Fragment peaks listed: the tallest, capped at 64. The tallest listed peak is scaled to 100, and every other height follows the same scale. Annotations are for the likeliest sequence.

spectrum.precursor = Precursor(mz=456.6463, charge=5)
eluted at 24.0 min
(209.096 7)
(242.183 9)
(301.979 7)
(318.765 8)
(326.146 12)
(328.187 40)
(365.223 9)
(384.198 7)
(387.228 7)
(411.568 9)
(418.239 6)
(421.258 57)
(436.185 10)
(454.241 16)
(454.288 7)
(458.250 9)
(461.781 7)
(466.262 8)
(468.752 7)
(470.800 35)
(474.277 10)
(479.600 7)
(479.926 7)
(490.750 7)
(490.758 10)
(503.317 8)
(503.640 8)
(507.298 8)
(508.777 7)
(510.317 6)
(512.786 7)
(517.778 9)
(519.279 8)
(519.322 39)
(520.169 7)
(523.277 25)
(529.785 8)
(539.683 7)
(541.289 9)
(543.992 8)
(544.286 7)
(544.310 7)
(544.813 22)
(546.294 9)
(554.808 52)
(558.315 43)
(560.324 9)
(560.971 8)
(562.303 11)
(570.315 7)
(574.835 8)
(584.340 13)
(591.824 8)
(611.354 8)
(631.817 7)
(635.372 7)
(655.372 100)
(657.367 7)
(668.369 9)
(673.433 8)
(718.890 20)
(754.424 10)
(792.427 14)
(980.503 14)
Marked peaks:
ion	m/z
y3	421.258
y4	558.315
y5	655.372
y5(2+)	328.187
y6	792.427
y8	980.503
y8(2+)	490.758
y9(2+)	554.808
y10(2+)	611.354
y11(2+)	668.369
y12(2+)	718.890
y12(3+)	479.600
y13(3+)	523.277
y14(3+)	560.971
y4-NH3	541.289
y9-NH3(2+)	546.294
int STH	326.146
int KSTH	454.241
int KLMT	474.277
First choice: ENLNKLMTNLKSTHPHFVR
Confidence in the match: 99%
Lower-ranked matches: none close
Modified residues: none
Theoretical neutral mass: 2278.2005 Da
Mass error: -2.3 ppm
Intensity explained: 52%
Backbone bonds with an ion: 11 of 18
Source protein: Myosin-4 (Myh4, Q5SX39)
Taxon: Mus musculus
Observed mass: 2278.195 Da

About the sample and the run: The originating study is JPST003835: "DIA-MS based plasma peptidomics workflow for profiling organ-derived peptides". Sample source (organism): Mus musculus. Recorded for this sample: material: muscle; extract: endogenous peptide extract. No enzymatic digestion preceded the measurement of these peptides. What were the spectra measured on? timsTOF HT.